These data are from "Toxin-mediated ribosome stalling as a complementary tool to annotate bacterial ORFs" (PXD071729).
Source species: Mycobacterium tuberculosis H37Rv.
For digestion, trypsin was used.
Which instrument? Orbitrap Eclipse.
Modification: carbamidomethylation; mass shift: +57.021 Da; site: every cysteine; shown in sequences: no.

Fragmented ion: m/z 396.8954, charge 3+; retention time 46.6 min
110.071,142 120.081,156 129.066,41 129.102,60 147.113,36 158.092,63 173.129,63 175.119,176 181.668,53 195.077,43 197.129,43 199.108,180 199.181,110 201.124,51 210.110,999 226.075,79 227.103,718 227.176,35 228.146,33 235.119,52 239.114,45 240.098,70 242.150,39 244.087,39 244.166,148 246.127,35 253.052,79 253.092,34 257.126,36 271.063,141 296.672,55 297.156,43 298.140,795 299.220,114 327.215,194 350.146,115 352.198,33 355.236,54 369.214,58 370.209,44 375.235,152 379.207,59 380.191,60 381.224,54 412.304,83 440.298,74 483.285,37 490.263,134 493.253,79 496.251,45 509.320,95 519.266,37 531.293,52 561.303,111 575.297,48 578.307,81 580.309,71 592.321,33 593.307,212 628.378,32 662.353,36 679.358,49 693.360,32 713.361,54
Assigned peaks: 158.092 y1-17, 175.119 y1, 228.146 b2, 299.220 a3, 327.215 b3, 375.235 y3, 412.304 a4, 440.298 b4, 490.263 y4, 509.320 b5-18, 561.303 y5, 628.378 b6, 662.353 y6
Rank 1: RAVISTADSLR (almost certain)
Mods: none
Molecular formula: C49H89N17O17
Calculated monoisotopic mass: 1187.6622 Da
Matched intensity: 18%
Protein: Serine--tRNA ligase (serS, P9WFT7)
Order not shown by the fragments: R1-A2, S9-L10